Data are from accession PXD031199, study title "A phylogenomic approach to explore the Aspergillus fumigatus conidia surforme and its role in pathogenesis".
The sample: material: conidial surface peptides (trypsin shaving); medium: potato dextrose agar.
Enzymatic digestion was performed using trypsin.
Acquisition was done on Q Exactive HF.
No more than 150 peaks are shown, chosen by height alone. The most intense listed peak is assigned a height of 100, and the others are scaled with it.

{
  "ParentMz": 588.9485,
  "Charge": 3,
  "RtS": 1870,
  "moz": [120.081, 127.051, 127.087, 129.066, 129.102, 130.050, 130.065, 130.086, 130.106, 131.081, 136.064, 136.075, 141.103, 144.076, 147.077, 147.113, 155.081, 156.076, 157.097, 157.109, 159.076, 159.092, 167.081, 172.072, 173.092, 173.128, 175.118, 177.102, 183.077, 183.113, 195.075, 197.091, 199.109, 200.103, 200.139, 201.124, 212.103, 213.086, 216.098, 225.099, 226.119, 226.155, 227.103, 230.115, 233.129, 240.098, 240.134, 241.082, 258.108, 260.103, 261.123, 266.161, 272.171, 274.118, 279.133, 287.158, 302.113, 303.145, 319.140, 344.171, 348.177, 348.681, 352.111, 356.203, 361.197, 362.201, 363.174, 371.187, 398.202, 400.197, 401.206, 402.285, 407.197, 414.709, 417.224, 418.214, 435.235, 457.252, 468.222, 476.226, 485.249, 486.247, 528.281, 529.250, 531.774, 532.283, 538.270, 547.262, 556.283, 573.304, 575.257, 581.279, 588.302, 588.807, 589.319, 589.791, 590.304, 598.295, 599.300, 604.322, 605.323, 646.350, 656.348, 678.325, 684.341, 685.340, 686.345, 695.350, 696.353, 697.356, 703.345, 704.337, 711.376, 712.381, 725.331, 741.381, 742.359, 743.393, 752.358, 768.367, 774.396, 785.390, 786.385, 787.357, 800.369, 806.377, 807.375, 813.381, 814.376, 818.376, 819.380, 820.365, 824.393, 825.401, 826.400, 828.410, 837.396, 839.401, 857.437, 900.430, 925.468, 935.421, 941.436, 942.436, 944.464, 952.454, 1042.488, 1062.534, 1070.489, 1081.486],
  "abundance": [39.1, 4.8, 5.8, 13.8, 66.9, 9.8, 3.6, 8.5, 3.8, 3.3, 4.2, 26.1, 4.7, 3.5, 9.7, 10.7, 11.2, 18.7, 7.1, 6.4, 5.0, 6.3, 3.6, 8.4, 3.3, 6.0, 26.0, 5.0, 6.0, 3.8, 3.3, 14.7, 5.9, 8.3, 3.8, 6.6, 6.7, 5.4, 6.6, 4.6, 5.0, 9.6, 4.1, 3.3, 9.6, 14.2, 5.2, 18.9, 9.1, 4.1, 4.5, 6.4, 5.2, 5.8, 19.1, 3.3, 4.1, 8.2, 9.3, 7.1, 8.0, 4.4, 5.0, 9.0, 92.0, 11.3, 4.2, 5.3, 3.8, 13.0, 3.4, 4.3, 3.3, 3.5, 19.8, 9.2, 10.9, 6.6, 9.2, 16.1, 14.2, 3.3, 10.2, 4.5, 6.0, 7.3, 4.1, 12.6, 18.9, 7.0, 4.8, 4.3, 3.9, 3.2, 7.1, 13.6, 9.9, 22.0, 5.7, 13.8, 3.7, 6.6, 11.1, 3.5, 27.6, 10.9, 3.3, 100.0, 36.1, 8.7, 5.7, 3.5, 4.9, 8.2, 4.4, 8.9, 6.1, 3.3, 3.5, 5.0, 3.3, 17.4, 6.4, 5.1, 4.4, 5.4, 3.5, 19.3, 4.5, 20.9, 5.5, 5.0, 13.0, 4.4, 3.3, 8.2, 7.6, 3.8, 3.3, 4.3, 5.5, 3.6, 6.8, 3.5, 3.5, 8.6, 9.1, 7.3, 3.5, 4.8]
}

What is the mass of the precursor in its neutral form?
First m/z − 1.00728, then × 3: 1763.824 Da.

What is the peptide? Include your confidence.
AQREAQEQEPYRPY (secure)

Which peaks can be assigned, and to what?
y5+: 695.350
y5+ M+1: 696.353
b6+: 684.341
immonium Y: 136.075
y4+: 598.295
y3-H2O+: 417.224
b7+: 813.381
y2+: 279.133
b5+: 556.283
a7+: 785.390
b4+: 485.249
y6+: 824.393
a6+: 656.348
b6+ M+1: 685.340
y3+: 435.235
y3-NH3+: 418.214
b4-NH3+: 468.222
a9+: 1042.488
b3+: 356.203
y5+ M+2: 697.356
y7+: 952.454
b2+: 200.103
y5++: 348.177
b8+: 941.436
a4+: 457.252
b2-NH3+: 183.077
y4+ M+1: 599.300
y6-H2O+: 806.377
y8+: 1081.486
b10-H2O++: 575.257
y2-H2O+: 261.123
y6+ M+1: 825.401
y5++ M+1: 348.681
y4-NH3+: 581.279
b5-H2O+: 538.270
y7-NH3+: 935.421
y6-H2O+ M+1: 807.375
b9+: 1070.489
y5-NH3+: 678.325
b8+ M+1: 942.436
b7++: 407.197
y6+ M+2: 826.400
b6+ M+2: 686.345

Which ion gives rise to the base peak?
Identity of m/z 695.350: y5+ - the last 5 residues (PYRPY), charge 1+.

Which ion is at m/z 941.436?
The identity of the m/z 941.436 peak is b8+: the first 8 residues (AQREAQEQ), charge 1+.

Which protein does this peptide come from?
Eisosome protein 1 (ALT_0790, A0AAN4PBB5, Aspergillus lentulus), residues 435 to 448; number of other genes with the same peptide: 1.